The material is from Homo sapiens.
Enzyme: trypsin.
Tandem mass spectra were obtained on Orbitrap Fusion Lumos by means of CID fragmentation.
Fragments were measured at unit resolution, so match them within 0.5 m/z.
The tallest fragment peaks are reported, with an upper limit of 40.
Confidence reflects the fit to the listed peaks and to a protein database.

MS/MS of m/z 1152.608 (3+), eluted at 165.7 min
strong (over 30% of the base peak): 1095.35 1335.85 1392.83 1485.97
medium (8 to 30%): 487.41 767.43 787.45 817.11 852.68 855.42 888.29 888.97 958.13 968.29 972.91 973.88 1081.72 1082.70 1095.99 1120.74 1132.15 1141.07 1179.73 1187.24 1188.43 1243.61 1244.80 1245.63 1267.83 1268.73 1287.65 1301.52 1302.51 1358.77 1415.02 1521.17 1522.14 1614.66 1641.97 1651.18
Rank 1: (tmt)-SVAWNPSPAVC(cam)LVAAAVEDSVLLLNPALGDR and a sodium ion in place of a proton (+21.982 Da), position not fixed by the fragments
Confidence: weak, 40%
Not ruled out: none
Neutral mass: 3454.802 Da
Fragment annotation: b3 = 487.41; y14++ = 767.43; b5 = 787.45; y15++ = 817.11; y16++ = 852.68; y8 = 855.42; y17++ = 888.29; y19++ = 972.91; y10 = 1081.72; b19++ = 1095.35; b21++ = 1188.43; y24++ = 1243.61; b22++ = 1244.80; y12 = 1267.83; b23++ = 1301.52; b25++ = 1415.02; y29++ = 1521.17